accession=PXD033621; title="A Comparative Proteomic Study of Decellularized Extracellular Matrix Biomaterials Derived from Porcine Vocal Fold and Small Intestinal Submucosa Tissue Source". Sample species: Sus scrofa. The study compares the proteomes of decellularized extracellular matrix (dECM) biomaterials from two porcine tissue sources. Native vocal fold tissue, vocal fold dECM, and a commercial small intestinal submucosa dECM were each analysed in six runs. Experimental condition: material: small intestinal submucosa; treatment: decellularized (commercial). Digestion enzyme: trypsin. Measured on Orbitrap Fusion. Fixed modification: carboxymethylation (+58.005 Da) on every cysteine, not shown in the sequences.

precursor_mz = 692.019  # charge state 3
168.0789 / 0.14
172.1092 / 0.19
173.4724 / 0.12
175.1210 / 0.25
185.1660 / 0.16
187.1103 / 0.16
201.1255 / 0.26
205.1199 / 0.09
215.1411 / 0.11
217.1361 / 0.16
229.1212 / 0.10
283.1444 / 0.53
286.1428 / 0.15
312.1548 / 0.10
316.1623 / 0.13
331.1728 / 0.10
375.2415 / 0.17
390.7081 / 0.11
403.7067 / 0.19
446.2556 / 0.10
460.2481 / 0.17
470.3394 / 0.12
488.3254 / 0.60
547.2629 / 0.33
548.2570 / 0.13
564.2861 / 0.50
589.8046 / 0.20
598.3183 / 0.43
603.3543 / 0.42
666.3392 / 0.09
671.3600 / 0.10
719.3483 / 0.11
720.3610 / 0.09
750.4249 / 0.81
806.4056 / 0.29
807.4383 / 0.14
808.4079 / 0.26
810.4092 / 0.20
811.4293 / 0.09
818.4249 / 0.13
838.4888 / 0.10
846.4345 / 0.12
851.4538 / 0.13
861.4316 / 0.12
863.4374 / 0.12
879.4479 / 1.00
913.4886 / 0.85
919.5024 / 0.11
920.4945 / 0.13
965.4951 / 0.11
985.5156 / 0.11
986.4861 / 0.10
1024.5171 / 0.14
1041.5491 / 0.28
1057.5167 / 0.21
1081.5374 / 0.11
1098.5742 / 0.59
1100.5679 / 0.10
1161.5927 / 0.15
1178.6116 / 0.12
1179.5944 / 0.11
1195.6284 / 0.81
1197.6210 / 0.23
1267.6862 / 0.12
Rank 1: KSSFNPFAPGQYFDLSIR (prob. 0.99)
Theoretical neutral mass: 2073.0320 Da; Observed mass: 2073.035 Da
Fragment ions:
168.0789 / 0.14 = ?
172.1092 / 0.19 = ?
173.4724 / 0.12 = ?
175.1210 / 0.25 = y1
185.1660 / 0.16 = ?
187.1103 / 0.16 = ?
201.1255 / 0.26 = internal-LS
205.1199 / 0.09 = ?
215.1411 / 0.11 = ?
217.1361 / 0.16 = ?
229.1212 / 0.10 = internal-DL
283.1444 / 0.53 = internal-PGQ
286.1428 / 0.15 = b3-17
312.1548 / 0.10 = ?
316.1623 / 0.13 = ?
331.1728 / 0.10 = b6(2+)
375.2415 / 0.17 = y3
390.7081 / 0.11 = ?
403.7067 / 0.19 = ?
446.2556 / 0.10 = ?
460.2481 / 0.17 = ?
470.3394 / 0.12 = ?
488.3254 / 0.60 = y4
547.2629 / 0.33 = b5-17
548.2570 / 0.13 = ?
564.2861 / 0.50 = b5
589.8046 / 0.20 = y10-17(2+)
598.3183 / 0.43 = y10(2+)
603.3543 / 0.42 = y5
666.3392 / 0.09 = ?
671.3600 / 0.10 = ?
719.3483 / 0.11 = ?
720.3610 / 0.09 = ?
750.4249 / 0.81 = y6
806.4056 / 0.29 = ?
807.4383 / 0.14 = ?
808.4079 / 0.26 = b7
810.4092 / 0.20 = ?
811.4293 / 0.09 = ?
818.4249 / 0.13 = ?
838.4888 / 0.10 = ?
846.4345 / 0.12 = ?
851.4538 / 0.13 = a8
861.4316 / 0.12 = b8-18
863.4374 / 0.12 = ?
879.4479 / 1.00 = b8
913.4886 / 0.85 = y7
919.5024 / 0.11 = ?
920.4945 / 0.13 = ?
965.4951 / 0.11 = ?
985.5156 / 0.11 = ?
986.4861 / 0.10 = ?
1024.5171 / 0.14 = y8-17
1041.5491 / 0.28 = y8
1057.5167 / 0.21 = ?
1081.5374 / 0.11 = y9-17
1098.5742 / 0.59 = y9
1100.5679 / 0.10 = ?
1161.5927 / 0.15 = b11
1178.6116 / 0.12 = ?
1179.5944 / 0.11 = ?
1195.6284 / 0.81 = y10
1197.6210 / 0.23 = ?
1267.6862 / 0.12 = ?